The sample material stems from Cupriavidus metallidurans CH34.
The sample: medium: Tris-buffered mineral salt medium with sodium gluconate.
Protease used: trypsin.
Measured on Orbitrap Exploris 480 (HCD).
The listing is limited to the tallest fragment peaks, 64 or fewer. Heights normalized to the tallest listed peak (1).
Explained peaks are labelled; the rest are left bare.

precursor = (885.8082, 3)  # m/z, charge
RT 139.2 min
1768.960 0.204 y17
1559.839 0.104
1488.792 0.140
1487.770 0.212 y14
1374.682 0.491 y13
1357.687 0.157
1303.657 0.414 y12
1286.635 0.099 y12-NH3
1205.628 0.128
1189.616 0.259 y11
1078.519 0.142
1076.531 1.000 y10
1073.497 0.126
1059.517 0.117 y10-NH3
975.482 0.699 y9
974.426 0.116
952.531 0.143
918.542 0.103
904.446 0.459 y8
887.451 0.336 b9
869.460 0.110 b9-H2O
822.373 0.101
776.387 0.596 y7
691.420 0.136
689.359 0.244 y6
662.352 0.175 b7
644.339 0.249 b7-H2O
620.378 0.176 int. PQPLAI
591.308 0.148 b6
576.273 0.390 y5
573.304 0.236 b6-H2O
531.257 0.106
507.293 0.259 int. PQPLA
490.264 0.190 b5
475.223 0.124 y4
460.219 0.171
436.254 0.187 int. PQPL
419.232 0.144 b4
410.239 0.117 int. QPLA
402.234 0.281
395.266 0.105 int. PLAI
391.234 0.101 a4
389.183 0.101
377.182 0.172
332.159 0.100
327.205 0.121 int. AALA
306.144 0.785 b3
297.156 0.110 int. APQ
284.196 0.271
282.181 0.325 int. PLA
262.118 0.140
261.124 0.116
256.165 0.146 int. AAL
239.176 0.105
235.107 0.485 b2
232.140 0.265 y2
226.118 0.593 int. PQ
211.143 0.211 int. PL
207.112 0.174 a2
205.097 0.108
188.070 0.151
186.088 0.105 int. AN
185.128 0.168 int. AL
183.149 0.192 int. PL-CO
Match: YAALATAPQPLAIANLTAQSITNEGR
How sure: confident
Other contenders: none in contention
Monoisotopic mass: 2654.4028 Da
Bonds covered: 19 of 25
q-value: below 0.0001
Protein match: Type-4 fimbrial biogenesis pilY1-related protein (Rmet_0192, Q1LRZ8)
Position in protein: 934-959
Neutral mass: 2654.403 Da
Order not fixed by the main ion series: Y1-A2, P8-Q9, P10-A12, N23-E24, G25-R26